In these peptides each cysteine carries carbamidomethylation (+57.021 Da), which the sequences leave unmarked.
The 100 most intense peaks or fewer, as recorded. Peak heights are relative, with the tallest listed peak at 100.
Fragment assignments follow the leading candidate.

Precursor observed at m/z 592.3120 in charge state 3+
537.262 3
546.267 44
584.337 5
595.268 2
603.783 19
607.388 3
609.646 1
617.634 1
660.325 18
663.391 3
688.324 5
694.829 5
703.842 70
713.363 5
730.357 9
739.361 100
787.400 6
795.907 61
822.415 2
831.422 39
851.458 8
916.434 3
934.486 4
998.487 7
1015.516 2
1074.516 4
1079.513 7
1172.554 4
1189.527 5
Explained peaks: y10++ = 546.267, y11++ = 603.783, y12++ = 660.325, y13++ = 703.842, y14++ = 739.361, y15++ = 795.907, y16++ = 831.422, y6-NH3 = 688.324, y7-NH3 = 787.400, y8-NH3 = 916.434, y10-H2O++ = 537.262, y11-NH3 = 1189.527, y11-NH3++ = 595.268, y14-H2O++ = 730.357, y16-H2O++ = 822.415
Top hit: IAIASLDGTEVGGREMR
P(correct): 90%
Modifications: none
Bond coverage: 7 of 16
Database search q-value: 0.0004
Neutral mass: 1773.914 Da

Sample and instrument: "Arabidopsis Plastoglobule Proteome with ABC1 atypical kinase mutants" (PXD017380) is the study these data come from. Taxon: Arabidopsis thaliana. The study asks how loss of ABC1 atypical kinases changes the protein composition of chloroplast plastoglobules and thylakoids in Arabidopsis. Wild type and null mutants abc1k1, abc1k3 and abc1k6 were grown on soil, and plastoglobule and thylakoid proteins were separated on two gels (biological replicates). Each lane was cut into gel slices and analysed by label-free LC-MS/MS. Conditions of this sample: strain: Col-0; time: 2.5 weeks growth; medium: soil, 16 hour photoperiod. The digest was prepared with trypsin. Mass spectrometer used: Q Exactive.